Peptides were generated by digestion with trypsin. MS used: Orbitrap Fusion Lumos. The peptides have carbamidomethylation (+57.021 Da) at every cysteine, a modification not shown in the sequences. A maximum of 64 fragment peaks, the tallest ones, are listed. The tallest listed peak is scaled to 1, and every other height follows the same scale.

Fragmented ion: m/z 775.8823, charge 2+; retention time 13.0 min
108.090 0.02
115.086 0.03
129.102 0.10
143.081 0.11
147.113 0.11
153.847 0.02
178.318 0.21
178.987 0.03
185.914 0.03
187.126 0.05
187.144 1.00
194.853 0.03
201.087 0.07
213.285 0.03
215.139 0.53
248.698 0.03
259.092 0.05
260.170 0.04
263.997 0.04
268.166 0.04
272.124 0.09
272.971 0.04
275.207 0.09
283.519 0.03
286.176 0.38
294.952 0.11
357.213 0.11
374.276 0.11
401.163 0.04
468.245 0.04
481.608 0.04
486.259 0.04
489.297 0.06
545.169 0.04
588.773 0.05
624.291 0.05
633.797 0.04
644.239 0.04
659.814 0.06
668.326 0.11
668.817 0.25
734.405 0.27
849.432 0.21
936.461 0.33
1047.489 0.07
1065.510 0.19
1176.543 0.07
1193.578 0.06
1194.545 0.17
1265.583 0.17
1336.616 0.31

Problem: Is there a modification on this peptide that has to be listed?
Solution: Reportable modification: yes; deamidation on N8.

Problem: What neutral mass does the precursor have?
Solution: 1549.750 Da; that is (m/z − 1.00728) times 2.

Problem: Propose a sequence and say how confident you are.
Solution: {"TIAAEESN(+0.98)GTSDVKK": "confident, 99%"}

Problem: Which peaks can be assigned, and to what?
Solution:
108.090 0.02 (?)
115.086 0.03 (internal AA-28)
129.102 0.10 (y1-18)
143.081 0.11 (internal AA)
147.113 0.11 (y1)
153.847 0.02 (?)
178.318 0.21 (?)
178.987 0.03 (?)
185.914 0.03 (?)
187.126 0.05 (?)
187.144 1.00 (a2)
194.853 0.03 (?)
201.087 0.07 (internal AE)
213.285 0.03 (?)
215.139 0.53 (b2)
248.698 0.03 (?)
259.092 0.05 (internal EE)
260.170 0.04 (?)
263.997 0.04 (?)
268.166 0.04 (b3-18)
272.124 0.09 (internal AAE)
272.971 0.04 (?)
275.207 0.09 (y2)
283.519 0.03 (?)
286.176 0.38 (b3)
294.952 0.11 (?)
357.213 0.11 (b4)
374.276 0.11 (y3)
401.163 0.04 (internal AAEE)
468.245 0.04 (b5-18)
481.608 0.04 (?)
486.259 0.04 (b5)
489.297 0.06 (y4)
545.169 0.04 (?)
588.773 0.05 (y11-18^2)
624.291 0.05 (y12-18^2)
633.797 0.04 (?)
644.239 0.04 (?)
659.814 0.06 (y13-18^2)
668.326 0.11 (?)
668.817 0.25 (y13^2)
734.405 0.27 (y7)
849.432 0.21 (y8)
936.461 0.33 (y9)
1047.489 0.07 (y10-18)
1065.510 0.19 (y10)
1176.543 0.07 (y11-18)
1193.578 0.06 (?)
1194.545 0.17 (y11)
1265.583 0.17 (y12)
1336.616 0.31 (y13)

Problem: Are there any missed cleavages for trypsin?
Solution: Count: 1. Location: after K14.

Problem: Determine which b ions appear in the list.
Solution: b2, b3, b4 and b5.